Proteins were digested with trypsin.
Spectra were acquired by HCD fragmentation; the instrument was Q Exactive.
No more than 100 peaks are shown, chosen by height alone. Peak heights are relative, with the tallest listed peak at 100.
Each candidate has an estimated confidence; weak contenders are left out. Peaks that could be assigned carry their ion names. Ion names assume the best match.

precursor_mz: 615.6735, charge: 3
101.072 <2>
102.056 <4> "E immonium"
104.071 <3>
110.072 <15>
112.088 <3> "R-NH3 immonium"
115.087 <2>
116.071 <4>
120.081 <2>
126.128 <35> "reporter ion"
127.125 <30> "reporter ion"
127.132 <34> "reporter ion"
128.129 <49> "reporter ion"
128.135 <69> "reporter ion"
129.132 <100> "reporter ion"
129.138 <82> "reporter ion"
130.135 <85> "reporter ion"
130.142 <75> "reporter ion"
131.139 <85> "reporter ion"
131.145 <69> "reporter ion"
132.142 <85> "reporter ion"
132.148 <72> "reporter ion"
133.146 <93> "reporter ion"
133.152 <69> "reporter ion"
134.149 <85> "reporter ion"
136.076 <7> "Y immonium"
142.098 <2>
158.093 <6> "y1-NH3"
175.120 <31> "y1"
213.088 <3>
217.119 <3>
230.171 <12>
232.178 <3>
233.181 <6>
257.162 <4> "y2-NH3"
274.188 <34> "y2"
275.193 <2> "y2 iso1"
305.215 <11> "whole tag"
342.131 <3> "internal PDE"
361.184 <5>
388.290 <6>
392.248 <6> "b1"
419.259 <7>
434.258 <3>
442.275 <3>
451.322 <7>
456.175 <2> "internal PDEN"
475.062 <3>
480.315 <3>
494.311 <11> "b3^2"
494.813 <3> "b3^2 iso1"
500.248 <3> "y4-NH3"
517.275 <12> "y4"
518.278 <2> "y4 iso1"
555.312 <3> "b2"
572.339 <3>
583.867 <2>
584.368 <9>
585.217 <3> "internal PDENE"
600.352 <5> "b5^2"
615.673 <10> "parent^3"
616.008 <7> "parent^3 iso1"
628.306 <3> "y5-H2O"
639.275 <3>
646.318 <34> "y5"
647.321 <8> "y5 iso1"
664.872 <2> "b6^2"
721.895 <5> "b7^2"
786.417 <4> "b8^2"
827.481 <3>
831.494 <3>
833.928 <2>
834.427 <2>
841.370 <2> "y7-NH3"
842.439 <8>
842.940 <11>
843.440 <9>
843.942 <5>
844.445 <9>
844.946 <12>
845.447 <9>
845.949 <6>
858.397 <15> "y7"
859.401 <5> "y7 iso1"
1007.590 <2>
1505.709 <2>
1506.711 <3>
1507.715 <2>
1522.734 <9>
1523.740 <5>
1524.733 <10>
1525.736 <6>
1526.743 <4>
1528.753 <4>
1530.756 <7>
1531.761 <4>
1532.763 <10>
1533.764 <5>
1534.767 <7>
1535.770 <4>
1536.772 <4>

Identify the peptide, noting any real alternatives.
1) [TMTpro]-SYK[TMTpro]PDENEVR - 0.99